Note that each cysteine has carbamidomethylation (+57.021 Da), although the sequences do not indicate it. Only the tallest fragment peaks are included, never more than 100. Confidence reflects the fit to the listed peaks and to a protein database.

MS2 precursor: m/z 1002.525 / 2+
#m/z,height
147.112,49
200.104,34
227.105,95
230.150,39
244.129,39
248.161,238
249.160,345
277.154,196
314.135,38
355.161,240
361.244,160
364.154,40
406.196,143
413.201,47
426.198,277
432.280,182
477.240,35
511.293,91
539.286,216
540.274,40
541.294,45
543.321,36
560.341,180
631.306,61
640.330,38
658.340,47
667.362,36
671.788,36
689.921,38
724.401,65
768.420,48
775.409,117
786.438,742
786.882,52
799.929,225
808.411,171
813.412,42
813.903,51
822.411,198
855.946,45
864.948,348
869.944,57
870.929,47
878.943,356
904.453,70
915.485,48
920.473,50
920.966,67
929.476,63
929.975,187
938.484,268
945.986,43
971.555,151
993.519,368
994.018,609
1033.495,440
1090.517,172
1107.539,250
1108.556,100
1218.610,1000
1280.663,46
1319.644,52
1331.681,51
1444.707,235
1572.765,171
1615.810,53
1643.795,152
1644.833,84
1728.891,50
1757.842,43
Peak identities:
| m/z | ion |
|---|---|
| 147.112 | y1 |
| 200.104 | internal-QA |
| 227.105 | internal-PE |
| 230.150 | y2-H2O |
| 248.161 | y2 |
| 249.160 | a2 |
| 277.154 | b2 |
| 355.161 | internal-PEQ |
| 361.244 | y3 |
| 406.196 | b3 |
| 426.198 | internal-PEQA |
| 432.280 | y4 |
| 477.240 | b4 |
| 539.286 | internal-PEQAI |
| 543.321 | y5-NH3 |
| 560.341 | y5 |
| 640.330 | internal-PEQAIT |
| 658.340 | b12++ |
| 768.420 | y7-H2O |
| 775.409 | b7 |
| 786.438 | y7 |
| 786.882 | b14++ |
| 799.929 | y15++ |
| 813.903 | b15-NH3++ |
| 822.411 | b15++ |
| 855.946 | y16-NH3++ |
| 869.944 | b16-H2O++ |
| 878.943 | b16++ |
| 904.453 | b8 |
| 920.473 | b17-H2O++ |
| 920.966 | b17-NH3++ |
| 929.476 | b17++ |
| 945.986 | y17++ |
| 971.555 | y9 |
| 993.519 | precursor-H2O++ |
| 994.018 | precursor-NH3++ |
| 1033.495 | b9 |
| 1090.517 | b10 |
| 1218.610 | b11 |
| 1444.707 | b13 |
| 1572.765 | b14 |
| 1615.810 | a15 |
| 1643.795 | b15 |
First choice: IYEAAAREEGKPEQAITK (prob. 0.99)
Modifications: none | Molecular formula: C87H142N24O30 | Matched intensity: 77% | Bonds covered: 15 of 17 | Protein match: Elongation factor Ts (tsf, Q0RDQ5) | Protein's organism: Frankia alni

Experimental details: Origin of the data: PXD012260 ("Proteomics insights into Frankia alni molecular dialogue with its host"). This one is from Frankia alni ACN14a. The sample: strain: ACN14a. Enzyme used for proteolysis: trypsin. The instrument was Q Exactive.